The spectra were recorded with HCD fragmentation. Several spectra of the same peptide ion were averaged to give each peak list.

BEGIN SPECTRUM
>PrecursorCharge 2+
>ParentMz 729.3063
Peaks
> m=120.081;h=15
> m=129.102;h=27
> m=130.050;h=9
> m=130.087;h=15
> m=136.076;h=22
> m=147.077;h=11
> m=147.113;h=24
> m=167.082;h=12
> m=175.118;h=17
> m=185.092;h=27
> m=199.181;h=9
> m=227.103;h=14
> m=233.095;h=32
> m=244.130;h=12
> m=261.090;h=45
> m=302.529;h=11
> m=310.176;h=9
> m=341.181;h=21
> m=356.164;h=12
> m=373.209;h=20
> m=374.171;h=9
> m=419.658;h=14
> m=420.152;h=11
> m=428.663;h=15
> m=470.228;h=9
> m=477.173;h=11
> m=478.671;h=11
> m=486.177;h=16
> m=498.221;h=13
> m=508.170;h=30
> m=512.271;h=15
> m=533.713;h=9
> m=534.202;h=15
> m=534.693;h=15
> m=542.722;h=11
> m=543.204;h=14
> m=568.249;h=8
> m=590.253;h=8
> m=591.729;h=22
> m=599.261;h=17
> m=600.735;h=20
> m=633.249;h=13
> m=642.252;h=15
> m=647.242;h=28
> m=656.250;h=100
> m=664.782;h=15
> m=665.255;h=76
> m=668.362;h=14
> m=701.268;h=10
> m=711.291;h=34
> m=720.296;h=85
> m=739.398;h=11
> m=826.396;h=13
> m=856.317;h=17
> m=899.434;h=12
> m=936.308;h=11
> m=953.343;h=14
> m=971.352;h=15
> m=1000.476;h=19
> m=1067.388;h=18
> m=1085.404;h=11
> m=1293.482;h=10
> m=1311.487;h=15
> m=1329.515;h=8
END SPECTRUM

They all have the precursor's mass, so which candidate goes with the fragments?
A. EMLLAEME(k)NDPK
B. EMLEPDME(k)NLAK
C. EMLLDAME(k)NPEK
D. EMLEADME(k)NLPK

Choice C (EMLLDAME(k)NPEK).

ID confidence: 99%
Assignments: [(129.102, "y1-H2O"), (130.087, "y1-NH3"), (147.113, "y1"), (227.103, "internal PE"), (233.095, "a2"), (261.090, "b2"), (356.164, "b3-H2O"), (373.209, "y3"), (374.171, "b3"), (419.658, "y7-H2O++"), (420.152, "y7-NH3++"), (428.663, "y7++"), (470.228, "y4-NH3"), (477.173, "y8-H2O++"), (486.177, "y8++"), (533.713, "y9-H2O++"), (534.202, "y9-NH3++"), (542.722, "y9++"), (590.253, "y10-H2O++"), (599.261, "y10++"), (664.782, "y11++"), (720.296, "p-H2O++"), (856.317, "y7"), (953.343, "b8-H2O"), (971.352, "b8"), (1067.388, "b9-H2O"), (1085.404, "b9"), (1293.482, "b11-H2O"), (1311.487, "b11")]